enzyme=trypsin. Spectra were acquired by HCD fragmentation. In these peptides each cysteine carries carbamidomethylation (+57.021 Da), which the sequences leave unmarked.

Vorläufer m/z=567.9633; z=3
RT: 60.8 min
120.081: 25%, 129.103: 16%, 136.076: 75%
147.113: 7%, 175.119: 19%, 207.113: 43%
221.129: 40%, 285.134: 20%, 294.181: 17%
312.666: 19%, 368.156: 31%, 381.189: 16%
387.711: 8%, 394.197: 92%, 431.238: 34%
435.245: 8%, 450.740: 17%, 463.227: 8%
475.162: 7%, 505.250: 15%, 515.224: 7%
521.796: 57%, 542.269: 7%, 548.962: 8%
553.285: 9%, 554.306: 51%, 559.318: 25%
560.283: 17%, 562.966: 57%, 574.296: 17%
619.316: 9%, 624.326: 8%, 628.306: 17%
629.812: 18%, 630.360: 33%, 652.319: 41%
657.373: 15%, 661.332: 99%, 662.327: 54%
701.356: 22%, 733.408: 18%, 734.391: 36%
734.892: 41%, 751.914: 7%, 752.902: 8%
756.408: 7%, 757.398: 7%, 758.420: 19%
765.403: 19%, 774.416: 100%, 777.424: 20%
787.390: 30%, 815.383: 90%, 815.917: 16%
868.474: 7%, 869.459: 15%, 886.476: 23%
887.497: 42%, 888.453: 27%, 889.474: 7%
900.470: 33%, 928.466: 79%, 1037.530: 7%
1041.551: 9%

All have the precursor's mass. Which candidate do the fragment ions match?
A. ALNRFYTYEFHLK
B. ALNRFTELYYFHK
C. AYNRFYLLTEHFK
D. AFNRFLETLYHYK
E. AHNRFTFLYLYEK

C, i.e. AYNRFYLLTEHFK. b and y ions matched: 3 for A, 3 for B, 15 for C, 2 for D and 2 for E.

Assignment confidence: confident
Peak annotations:
ion	m/z
imm(F)	120.081
y1-H2O	129.103
imm(Y)	136.076
y1	147.113
a2	207.113
int HF	285.134
y2	294.181
int TEH	368.156
y6 2+	387.711
y3	431.238
y7-H2O 2+	435.245
b4	505.250
int TEHF	515.224
y4-H2O	542.269
y4	560.283
a5	624.326
b5	652.319
y5	661.332
y11 2+	734.391
y11 2+ 13C	734.892
y6-H2O	756.408
y6	774.416
a6	787.390
b6	815.383
y12 2+	815.917
y7	887.497
a7	900.470
b7	928.466
b8	1041.551